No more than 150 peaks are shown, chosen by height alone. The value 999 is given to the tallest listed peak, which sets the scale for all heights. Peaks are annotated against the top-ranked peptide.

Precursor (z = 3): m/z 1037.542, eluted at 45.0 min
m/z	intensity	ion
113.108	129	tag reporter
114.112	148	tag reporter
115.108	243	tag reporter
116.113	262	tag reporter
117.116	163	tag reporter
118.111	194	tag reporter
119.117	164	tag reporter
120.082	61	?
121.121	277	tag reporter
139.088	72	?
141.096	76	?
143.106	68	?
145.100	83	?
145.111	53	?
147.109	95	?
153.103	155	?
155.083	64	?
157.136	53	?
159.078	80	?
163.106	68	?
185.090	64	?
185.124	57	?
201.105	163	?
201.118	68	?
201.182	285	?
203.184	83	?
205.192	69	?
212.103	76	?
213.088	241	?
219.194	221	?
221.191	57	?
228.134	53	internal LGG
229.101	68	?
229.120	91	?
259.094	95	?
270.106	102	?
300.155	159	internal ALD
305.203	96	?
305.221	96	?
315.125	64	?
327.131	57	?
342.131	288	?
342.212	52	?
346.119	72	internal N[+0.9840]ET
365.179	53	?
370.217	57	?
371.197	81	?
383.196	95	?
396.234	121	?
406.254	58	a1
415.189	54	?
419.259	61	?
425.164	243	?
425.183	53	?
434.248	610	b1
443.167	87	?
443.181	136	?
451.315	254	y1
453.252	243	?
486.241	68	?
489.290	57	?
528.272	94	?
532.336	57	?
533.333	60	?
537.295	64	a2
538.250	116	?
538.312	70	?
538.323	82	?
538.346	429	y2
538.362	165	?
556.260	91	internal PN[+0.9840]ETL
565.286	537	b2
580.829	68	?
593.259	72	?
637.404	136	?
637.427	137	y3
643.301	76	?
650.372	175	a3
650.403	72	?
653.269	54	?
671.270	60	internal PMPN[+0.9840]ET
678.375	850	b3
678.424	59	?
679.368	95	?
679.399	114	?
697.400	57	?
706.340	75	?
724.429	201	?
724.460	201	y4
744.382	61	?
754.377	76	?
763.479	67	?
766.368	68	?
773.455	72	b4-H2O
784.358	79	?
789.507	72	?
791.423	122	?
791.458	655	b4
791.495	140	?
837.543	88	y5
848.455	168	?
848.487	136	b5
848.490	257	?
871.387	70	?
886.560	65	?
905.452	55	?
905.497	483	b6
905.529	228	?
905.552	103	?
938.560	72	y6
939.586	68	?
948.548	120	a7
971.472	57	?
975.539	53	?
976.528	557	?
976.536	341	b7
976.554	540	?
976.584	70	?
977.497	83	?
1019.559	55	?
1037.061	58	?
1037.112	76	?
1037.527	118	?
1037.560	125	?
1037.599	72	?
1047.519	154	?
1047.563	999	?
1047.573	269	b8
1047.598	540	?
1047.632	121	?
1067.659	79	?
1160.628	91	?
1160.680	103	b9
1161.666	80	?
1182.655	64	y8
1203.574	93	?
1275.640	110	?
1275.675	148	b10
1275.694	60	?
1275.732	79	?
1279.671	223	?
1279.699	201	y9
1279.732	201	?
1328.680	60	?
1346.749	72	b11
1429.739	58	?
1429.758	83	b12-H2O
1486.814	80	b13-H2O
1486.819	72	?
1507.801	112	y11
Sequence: [+304.2054]-EMLLGGAALDATGVPMPN[+0.9840]ETLSVSK[+304.2054] (95%)
Mods: an iTRAQ 8-plex tag on the N-terminus, deamidation on N18 and an iTRAQ 8-plex tag on K25
Elemental formula: C121[13C]14H228N32[15N]2O44S2
Intensity explained: 39%
Cleavages seen: 20 of 24
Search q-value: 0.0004
From protein: Isopropylmalate dehydrogenase-like domain-containing protein (Ahy_A07g034604, A0A445CCC7)
Position in protein: 55-79
Protein's organism: Arachis hypogaea
Order not shown by the fragments: T12-V14, P15-M16, N18-E19

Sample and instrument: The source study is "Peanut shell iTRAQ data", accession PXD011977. This one is from Arachis hypogaea. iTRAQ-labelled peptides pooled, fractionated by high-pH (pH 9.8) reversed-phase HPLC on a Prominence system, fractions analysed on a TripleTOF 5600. The sample: run type: fraction series; material: shell; extract: high-pH reversed-phase peptide fraction; itraq channels: mixed treatment conditions. The protease used was trypsin. Data acquired on TripleTOF 5600.